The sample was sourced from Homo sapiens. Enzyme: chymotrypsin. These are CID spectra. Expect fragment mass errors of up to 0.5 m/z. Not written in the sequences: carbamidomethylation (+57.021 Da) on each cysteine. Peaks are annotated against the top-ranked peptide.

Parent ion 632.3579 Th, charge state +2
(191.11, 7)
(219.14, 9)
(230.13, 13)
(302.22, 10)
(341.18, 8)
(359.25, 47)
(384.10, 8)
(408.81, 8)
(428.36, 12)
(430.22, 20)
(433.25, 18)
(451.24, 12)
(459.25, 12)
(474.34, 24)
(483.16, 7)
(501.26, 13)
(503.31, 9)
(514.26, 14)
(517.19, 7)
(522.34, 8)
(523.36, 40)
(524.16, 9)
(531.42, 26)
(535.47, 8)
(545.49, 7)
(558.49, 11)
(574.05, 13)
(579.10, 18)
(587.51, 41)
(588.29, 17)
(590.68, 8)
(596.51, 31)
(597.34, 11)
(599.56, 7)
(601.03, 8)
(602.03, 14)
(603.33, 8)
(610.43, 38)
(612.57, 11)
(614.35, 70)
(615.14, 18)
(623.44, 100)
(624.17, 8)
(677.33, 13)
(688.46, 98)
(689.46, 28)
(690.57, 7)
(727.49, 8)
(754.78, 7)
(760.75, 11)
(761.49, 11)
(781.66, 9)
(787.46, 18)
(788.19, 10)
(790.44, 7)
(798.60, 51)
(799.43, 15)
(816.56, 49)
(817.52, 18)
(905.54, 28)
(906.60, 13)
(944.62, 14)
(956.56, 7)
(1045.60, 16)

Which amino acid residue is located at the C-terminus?
A (alanine).

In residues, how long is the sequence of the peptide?
It contains 11 residues.

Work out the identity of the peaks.
191.11 is a2 | 219.14 is b2 | 302.22 is b3-H2O | 359.25 is y3 | 408.81 is y7++ | 430.22 is b4-H2O | 474.34 is y4 | 523.36 is y9++ | 587.51 is y5 | 623.44 is precursor-H2O++ | 677.33 is b6 | 688.46 is y6 | 689.46 is y6 isotope | 790.44 is b7 | 816.56 is y7 | 817.52 is y7 isotope | 905.54 is b8 | 906.60 is b8 isotope | 944.62 is y8 | 1045.60 is y9

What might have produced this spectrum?
AFTQKTIDRLA
Assignment confidence: very high
Other candidates: nothing close

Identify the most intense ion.
At m/z 623.44: precursor-H2O++, corresponding to the whole peptide after loss of water.

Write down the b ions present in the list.
b2, b6, b7 and b8.

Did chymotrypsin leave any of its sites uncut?
Cleavage did not occur after F2 and L10; the total is 2.

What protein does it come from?
Immunoglobulin alpha-2 heavy chain (P0DOX2), residues 425 to 435 (other genes whose proteins hold it: 1).